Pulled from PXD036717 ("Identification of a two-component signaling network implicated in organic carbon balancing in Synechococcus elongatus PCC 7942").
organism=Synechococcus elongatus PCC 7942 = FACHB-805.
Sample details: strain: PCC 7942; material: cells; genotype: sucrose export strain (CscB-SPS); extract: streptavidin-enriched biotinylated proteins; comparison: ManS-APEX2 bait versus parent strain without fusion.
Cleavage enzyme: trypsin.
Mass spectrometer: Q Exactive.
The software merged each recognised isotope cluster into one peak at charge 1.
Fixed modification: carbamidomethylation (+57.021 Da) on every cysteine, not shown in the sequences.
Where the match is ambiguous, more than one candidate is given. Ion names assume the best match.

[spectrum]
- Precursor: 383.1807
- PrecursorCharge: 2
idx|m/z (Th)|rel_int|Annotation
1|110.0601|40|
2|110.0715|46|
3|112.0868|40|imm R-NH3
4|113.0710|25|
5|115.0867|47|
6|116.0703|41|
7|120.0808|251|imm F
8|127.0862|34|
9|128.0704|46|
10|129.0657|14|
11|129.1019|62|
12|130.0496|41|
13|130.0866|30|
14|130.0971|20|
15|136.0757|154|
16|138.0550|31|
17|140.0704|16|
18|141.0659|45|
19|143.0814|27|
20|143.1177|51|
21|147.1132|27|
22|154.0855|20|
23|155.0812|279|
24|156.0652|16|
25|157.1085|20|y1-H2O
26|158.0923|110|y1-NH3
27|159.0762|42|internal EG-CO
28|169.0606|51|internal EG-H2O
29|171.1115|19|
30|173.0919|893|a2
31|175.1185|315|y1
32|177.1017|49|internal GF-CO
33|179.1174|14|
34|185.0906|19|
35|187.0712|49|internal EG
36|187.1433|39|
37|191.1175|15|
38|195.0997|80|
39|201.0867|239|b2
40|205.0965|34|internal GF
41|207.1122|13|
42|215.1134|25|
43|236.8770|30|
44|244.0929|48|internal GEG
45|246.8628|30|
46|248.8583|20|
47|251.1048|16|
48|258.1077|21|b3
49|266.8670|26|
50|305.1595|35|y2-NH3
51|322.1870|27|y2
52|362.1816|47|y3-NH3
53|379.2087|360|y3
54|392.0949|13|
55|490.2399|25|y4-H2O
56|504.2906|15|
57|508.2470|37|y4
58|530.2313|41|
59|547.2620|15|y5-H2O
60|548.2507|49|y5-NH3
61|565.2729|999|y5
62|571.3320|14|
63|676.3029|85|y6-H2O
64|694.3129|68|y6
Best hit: AEGEGFR (confidence 0.99)
Chemical formula: C32H48N10O12; Theoretical neutral mass: 764.3453 Da; Mass error: +2.0 ppm; Backbone bonds with an ion: 6 of 6; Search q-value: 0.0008; Residues the ladder does not order: none